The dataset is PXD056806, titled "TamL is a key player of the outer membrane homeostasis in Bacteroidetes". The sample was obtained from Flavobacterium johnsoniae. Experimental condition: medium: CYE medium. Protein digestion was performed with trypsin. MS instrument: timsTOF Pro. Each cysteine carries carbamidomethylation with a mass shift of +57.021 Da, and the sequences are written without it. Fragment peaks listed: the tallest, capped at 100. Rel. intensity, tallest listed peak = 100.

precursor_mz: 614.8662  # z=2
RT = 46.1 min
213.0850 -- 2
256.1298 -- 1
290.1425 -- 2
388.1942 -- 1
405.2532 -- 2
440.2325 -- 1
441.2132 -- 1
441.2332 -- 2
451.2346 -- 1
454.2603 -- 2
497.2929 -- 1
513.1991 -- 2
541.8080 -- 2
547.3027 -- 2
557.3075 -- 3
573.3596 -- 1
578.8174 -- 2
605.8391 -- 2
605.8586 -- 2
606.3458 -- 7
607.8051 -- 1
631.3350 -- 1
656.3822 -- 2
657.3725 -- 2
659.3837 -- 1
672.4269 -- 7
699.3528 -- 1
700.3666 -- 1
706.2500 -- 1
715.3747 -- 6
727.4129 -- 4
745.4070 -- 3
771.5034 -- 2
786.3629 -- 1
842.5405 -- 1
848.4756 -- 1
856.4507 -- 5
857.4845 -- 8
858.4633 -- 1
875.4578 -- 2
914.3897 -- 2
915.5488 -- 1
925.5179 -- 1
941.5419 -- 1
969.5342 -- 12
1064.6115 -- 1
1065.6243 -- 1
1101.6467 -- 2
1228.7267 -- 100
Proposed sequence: KGSNAVVAQ[+0.9840]LIK (confident, 99%)
Modifications: deamidation on Q9
Formula: C54H97N15O17
Theoretical neutral mass: 1227.7187 Da
Precursor error: -0.7 ppm
Intensity explained: 72%
Bond coverage: 8 of 11
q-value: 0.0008
Precursor neutral mass: 1227.718 Da
Stretches of unproven order: K1-N4
Interpreted peaks: [(256.1298, "b3-NH3"), (440.2325, "b5-H2O"), (441.2132, "b5-NH3"), (541.8080, "b11(2+)"), (557.3075, "b6"), (573.3596, "y5"), (605.8586, "precursor-H2O(2+)"), (606.3458, "precursor-NH3(2+)"), (656.3822, "b7"), (672.4269, "y6"), (727.4129, "b8"), (771.5034, "y7"), (842.5405, "y8"), (856.4507, "b9"), (941.5419, "a10"), (969.5342, "b10"), (1064.6115, "b11-H2O"), (1065.6243, "b11-H2O isotope"), (1228.7267, "precursor")]